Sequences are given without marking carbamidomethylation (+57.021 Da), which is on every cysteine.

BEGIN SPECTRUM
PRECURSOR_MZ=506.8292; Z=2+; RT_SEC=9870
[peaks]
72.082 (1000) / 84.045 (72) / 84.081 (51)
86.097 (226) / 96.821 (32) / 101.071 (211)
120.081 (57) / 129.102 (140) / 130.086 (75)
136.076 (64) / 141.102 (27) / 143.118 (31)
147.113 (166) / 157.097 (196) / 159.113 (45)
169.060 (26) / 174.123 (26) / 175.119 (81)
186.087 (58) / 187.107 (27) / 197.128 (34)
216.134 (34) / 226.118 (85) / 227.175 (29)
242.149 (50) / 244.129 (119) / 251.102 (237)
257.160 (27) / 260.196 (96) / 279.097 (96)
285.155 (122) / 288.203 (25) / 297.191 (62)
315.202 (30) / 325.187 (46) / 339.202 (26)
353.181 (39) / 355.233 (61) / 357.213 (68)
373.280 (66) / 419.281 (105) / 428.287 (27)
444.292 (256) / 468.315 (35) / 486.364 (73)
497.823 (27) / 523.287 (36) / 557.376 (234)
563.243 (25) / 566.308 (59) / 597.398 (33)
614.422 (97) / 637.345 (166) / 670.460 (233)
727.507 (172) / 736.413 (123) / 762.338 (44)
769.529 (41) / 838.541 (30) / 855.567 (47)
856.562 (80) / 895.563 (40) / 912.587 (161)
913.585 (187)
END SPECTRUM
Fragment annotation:
y1 +R: 175.119
y2 +L: 288.203
y4 +GV: 444.292
y5 +L: 557.376
y6 +L: 670.460
y7 +V: 769.529
y8 +S: 856.562
y9 +G: 913.585
b2 +VG: 157.097
b3 +S: 244.129
b9: 838.541
y9-H2O: 895.563
b3-H2O: 226.118
b4-H2O: 325.187
a2: 129.102
a3: 216.134
p-H2O++: 497.823
internal-SV-CO: 159.113
internal-SV: 187.107
internal-LL: 227.175
internal-GSVL: 357.213
imm(V): 72.082
imm(L/I): 86.097
Proposed sequence: VGSVLLGVLR (confidence 0.99)
Mods: none

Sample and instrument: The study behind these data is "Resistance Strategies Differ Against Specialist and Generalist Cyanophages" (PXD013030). Sample details: organism: Synechococcus; treatment: uninfected. Digested with trypsin. Fragmentation by HCD; spectra measured on Q Exactive.